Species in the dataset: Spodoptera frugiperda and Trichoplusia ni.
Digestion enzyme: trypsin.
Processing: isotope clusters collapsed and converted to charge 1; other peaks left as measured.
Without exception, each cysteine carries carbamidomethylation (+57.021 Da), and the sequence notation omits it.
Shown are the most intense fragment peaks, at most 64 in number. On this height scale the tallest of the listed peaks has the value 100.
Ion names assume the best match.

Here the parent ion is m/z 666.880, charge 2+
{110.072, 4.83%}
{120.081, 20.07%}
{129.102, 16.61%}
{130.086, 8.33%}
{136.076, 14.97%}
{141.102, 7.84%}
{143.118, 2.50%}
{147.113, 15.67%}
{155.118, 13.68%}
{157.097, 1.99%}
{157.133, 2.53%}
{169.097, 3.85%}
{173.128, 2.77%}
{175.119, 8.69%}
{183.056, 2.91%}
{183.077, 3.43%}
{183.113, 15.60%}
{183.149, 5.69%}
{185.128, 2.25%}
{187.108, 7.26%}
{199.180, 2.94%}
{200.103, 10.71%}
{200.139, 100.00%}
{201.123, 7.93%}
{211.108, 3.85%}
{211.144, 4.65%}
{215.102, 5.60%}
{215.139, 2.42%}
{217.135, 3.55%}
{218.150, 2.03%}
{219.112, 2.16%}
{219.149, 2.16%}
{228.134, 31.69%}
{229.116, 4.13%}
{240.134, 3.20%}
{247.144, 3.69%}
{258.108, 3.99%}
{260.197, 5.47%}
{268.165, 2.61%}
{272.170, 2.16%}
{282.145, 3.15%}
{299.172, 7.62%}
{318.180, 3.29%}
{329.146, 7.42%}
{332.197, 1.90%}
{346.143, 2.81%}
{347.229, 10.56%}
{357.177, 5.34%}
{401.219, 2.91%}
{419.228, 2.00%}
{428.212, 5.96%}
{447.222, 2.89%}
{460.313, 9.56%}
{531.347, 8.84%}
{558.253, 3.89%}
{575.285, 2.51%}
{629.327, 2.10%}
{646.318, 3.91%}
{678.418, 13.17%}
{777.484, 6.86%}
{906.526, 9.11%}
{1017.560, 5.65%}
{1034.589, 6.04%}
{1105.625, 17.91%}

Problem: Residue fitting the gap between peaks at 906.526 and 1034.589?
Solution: The match is glutamine (Q): gap 128.063, residue mass 128.059.

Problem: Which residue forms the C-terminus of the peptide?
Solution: The residue is lysine (K).

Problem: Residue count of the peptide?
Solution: It has 12 residues.

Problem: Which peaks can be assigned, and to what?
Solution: 147.113 = y1; 260.197 = y2; 347.229 = y3; 460.313 = y4; 531.347 = y5; 678.418 = y6; 777.484 = y7; 906.526 = y8; 1034.589 = y9; 1105.625 = y10; 228.134 = b2; 299.172 = b3; 129.102 = y1-18; 130.086 = y1-17; 1017.560 = y9-17; 211.108 = b2-17; 282.145 = b3-17; 200.139 = a2; 157.133 = int. IA-28; 173.128 = int. LS-28; 183.113 = int. LS-18; 185.128 = int. IA; 200.103 = int. AQ; 201.123 = int. LS; 219.112 = int. FA; 219.149 = int. VF-28; 229.116 = int. EV; 247.144 = int. VF; 258.108 = int. QE; 318.180 = int. VFA; 329.146 = int. AQE; 332.197 = int. FAL; 357.177 = int. QEV; 419.228 = int. FALS; 428.212 = int. AQEV; 447.222 = int. EVFA; 120.081 = imm F

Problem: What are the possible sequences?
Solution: NIAQEVFALSLK - 99%

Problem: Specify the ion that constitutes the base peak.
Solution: Peak at m/z 200.139, assigned a2: the first 2 residues (NI), charge 1+, minus CO.

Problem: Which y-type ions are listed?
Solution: y1, y2, y3, y4, y5, y6, y7, y8, y9 and y10.

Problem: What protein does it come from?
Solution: WW domain-containing oxidoreductase (SFRICE_018890, A0A2H1X0A6, Spodoptera frugiperda), residues 425 to 436 (other genes whose proteins hold it: 1).